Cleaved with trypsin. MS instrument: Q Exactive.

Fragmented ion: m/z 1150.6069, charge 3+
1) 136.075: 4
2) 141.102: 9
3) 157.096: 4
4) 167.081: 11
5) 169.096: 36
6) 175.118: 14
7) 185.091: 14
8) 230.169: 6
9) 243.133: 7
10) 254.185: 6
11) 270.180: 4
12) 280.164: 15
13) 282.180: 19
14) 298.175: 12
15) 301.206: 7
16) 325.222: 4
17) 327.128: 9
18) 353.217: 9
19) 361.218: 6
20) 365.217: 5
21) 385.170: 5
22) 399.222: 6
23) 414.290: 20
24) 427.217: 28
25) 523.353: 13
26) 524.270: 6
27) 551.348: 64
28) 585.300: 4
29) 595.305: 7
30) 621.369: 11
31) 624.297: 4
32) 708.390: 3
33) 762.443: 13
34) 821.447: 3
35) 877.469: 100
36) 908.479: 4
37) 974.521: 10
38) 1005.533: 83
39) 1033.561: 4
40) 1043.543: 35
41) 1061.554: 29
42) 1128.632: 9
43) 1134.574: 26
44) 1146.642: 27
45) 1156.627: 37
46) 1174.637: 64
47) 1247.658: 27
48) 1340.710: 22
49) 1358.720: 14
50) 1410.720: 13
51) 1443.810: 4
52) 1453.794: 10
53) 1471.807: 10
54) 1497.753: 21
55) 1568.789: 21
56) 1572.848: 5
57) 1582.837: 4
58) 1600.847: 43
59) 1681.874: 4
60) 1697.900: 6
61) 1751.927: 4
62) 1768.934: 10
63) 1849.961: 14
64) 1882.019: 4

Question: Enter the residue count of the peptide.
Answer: It contains 30 residues.

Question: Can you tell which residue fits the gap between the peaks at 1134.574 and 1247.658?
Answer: Difference 113.084, in line with leucine or isoleucine (L/I) (residue mass 113.084).

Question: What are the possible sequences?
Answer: [TMT6plex]-ALHPNDPSLPSLEPAIASYLEPSAEFLSVR 0.99

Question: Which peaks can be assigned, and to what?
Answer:
b6: 877.469
y9: 1005.533
b3: 551.348
b9: 1174.637
b13: 1600.847
b9-H2O: 1156.627
int. PA: 169.096
b8-H2O: 1043.543
b8: 1061.554
int. PSLE: 427.217
a9: 1146.642
y11: 1247.658
y10: 1134.574
b11-H2O: 1340.710
y14: 1568.789
y13: 1497.753
b2: 414.290
int. PAI: 282.180
int. PSL-H2O: 280.164
int. PS: 185.091
b11: 1358.720
y1: 175.118
y17: 1849.961
b5: 762.443
a3: 523.353
y12: 1410.720
int. PSL: 298.175
y5: 621.369
int. PS-H2O: 167.081
b12-H2O: 1453.794
b15: 1768.934
b12: 1471.807
b7: 974.521
int. PND: 327.128
int. PA-CO: 141.102
int. PAIA: 353.217
int. LE: 243.133
b1: 301.206
int. PSLEPA: 595.305
y3: 361.218
int. PSLEP: 524.270
b14: 1697.900
whole tag: 230.169
a13: 1572.848
int. EPSA: 385.170
a12: 1443.810
Y immonium: 136.075
int. PS-CO: 157.096
y8: 908.479
y15: 1681.874
b16: 1882.019
a8: 1033.561
b13-H2O: 1582.837
int. PNDPSL: 624.297
y7: 821.447

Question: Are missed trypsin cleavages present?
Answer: No, none.

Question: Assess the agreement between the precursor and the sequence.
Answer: Against the calculated m/z of 1150.6100, the error is -2.7 ppm.